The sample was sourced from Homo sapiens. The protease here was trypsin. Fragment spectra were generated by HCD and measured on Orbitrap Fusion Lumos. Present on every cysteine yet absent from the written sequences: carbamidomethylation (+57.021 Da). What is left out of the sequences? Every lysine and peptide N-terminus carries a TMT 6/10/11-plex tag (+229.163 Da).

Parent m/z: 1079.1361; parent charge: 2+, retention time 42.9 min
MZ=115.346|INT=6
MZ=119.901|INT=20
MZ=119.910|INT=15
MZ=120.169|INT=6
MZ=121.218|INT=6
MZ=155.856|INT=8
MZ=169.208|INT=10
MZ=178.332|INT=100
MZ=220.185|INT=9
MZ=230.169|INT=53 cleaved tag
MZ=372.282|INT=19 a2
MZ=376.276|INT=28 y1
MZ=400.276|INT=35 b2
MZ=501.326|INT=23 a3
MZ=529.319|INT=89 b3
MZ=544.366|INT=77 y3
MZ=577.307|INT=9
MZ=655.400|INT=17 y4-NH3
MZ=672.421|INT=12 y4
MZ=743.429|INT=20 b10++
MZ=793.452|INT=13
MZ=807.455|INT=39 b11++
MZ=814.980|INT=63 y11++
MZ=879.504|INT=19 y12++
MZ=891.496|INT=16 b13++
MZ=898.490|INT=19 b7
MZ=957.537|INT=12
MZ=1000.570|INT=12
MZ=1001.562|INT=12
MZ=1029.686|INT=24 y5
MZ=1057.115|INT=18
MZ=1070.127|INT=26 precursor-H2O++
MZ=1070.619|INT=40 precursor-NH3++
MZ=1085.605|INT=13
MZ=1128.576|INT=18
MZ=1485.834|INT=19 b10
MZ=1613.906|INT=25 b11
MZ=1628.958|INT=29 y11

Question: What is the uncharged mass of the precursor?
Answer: M = (m/z − 1.00728) × 2 = 2156.258 Da.

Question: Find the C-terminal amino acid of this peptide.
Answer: Residue: lysine (K).

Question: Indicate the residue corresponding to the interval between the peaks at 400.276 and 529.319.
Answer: A difference of 129.043 is observed; it matches glutamate (E), residue mass 129.043.

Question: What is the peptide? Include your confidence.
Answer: GIEPTGNMVKQPAK
How sure: 99%

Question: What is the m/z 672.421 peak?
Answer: m/z 672.421, ion y4, the last 4 residues (QPAK), charge 1+.

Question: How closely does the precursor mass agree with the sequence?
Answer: Taking 1079.1371 as the calculated m/z, the error equals -0.9 ppm.

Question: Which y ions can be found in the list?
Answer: y1, y3, y4, y5, y11 and y12.